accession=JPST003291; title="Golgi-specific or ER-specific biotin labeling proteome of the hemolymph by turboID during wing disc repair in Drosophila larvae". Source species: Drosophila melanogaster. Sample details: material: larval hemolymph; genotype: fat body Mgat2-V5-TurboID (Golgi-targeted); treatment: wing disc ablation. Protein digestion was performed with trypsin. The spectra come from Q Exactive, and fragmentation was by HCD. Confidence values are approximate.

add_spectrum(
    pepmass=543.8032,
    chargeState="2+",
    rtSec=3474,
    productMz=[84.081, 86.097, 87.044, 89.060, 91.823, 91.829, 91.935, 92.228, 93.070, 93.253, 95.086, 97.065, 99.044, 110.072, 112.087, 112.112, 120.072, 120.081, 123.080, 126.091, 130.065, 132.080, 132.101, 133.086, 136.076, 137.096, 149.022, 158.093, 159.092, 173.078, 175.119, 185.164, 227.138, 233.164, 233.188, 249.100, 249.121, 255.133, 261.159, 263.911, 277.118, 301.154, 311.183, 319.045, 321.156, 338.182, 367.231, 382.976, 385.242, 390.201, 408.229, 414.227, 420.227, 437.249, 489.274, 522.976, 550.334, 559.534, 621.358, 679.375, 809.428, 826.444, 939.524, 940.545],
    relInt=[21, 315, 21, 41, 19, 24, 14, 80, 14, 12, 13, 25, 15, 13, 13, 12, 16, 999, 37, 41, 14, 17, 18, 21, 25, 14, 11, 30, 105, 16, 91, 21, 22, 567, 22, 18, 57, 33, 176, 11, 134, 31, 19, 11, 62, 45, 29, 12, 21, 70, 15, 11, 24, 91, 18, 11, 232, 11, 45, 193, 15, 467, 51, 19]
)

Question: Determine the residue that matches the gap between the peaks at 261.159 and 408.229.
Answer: The distance between the peaks is 147.070, which fits the residue mass of phenylalanine (F), 147.068.

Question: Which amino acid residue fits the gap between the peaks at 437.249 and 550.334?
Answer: The residue mass of leucine or isoleucine (L/I) is 113.084, which matches the gap of 113.085.

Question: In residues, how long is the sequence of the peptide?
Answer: It has 8 residues.

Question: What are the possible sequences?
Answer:
1. FLFEIVYR	secure

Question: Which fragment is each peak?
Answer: 86.097: immonium L/I, 112.087: immonium R-NH3, 120.081: immonium F, 136.076: immonium Y, 158.093: y1-NH3, 175.119: y1, 233.164: a2, 249.121: internal FE-CO, 261.159: b2, 277.118: internal FE, 321.156: y2-NH3, 338.182: y2, 390.201: internal LFE, 408.229: b3, 420.227: y3-NH3, 437.249: y3, 550.334: y4, 679.375: y5, 826.444: y6, 939.524: y7

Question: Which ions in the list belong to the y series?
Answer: y1, y2, y3, y4, y5, y6 and y7.

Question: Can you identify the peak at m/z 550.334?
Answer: Ion: y4. m/z: 550.334. Corresponds to the last 4 residues (IVYR), charge 1+.